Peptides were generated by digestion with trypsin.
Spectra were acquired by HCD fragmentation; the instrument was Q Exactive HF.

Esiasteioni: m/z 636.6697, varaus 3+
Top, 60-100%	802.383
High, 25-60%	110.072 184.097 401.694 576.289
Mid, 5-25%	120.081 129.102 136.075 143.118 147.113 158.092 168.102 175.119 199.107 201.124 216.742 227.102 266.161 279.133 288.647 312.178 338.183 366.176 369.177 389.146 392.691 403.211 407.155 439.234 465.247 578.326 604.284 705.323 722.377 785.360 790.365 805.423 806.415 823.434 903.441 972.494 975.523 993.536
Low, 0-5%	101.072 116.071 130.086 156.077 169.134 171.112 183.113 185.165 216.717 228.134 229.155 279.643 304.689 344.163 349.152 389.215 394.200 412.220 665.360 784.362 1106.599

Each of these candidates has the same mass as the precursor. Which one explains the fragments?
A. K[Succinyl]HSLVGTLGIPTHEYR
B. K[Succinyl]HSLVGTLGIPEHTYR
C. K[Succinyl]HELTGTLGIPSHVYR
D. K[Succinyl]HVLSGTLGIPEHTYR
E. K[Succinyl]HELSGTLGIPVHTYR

The answer is D, K[Succinyl]HVLSGTLGIPEHTYR.

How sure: 99%
Fragment assignments: y6 = 802.383, y6^2+ = 401.694, immonium H = 110.072, y4 = 576.289, b9 = 993.536, y1 = 175.119, b3 = 465.247, b2 = 366.176, b7-H2O = 805.423, b7 = 823.434, y4^2+ = 288.647, y8 = 972.494, int(PE) = 227.102, y3 = 439.234, int(PE-CO) = 199.107, y1-NH3 = 158.092, immonium Y = 136.075, y5 = 705.323, int(LG-CO) = 143.118, b7-H2O^2+ = 403.211, b4 = 578.326, b9-H2O = 975.523, y6-NH3 = 785.360, a1 = 201.124, b7-NH3 = 806.415, y2 = 338.183, y6-H2O^2+ = 392.691, b6 = 722.377, b5 = 665.360, y4-H2O^2+ = 279.643, b7^2+ = 412.220, b10 = 1106.599, int(LG) = 171.112, y5-H2O^2+ = 344.163, y6-H2O = 784.362, b2-NH3 = 349.152